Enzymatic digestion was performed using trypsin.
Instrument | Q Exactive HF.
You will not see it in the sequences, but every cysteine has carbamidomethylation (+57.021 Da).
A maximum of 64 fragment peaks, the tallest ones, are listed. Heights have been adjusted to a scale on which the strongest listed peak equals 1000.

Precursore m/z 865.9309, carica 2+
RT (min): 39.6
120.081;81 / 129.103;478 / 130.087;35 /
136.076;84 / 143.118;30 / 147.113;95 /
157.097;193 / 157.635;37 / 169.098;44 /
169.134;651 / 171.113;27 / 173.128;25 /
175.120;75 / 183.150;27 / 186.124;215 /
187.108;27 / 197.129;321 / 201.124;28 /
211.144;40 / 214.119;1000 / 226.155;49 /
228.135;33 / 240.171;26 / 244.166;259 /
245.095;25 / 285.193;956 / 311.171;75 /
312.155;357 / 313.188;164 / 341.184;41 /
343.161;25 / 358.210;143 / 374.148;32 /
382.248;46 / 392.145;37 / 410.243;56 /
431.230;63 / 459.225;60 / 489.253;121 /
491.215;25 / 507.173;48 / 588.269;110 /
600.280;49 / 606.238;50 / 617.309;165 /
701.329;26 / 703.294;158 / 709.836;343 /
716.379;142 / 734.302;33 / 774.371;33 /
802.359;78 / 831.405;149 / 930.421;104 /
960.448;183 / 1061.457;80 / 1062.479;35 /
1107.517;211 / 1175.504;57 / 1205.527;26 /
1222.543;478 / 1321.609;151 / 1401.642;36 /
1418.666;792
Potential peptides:
* VGGVPVDFEDVQMNPK - very high
PTMs: none | Elemental formula: C76H119N19O25S | Bonds covered: 14 of 15 | Neutral mass: 1729.847 Da | Order not shown by the fragments: V1-G2
Annotation: 120.081 (immonium F), 129.103 (a2), 130.087 (y1-NH3), 147.113 (y1), 157.097 (b2), 169.134 (internal VP-CO), 186.124 (a3), 197.129 (internal VP), 214.119 (b3), 226.155 (y2-H2O), 228.135 (internal VQ), 244.166 (y2), 285.193 (a4), 311.171 (internal GGVP), 312.155 (internal PVD), 313.188 (b4), 341.184 (y3-NH3), 343.161 (internal DVQ), 358.210 (y3), 374.148 (internal QMN), 382.248 (a5), 392.145 (internal DFE), 410.243 (b5), 459.225 (internal PVDF), 489.253 (y4), 491.215 (internal VDFE), 507.173 (internal DFED), 588.269 (internal PVDFE), 600.280 (y5-NH3), 617.309 (y5), 701.329 (y12-NH3²⁺), 703.294 (internal PVDFED), 709.836 (y12²⁺), 716.379 (y6), 831.405 (y7), 960.448 (y8), 1107.517 (y9), 1205.527 (y10-NH3), 1222.543 (y10), 1321.609 (y11), 1401.642 (y12-NH3), 1418.666 (y12)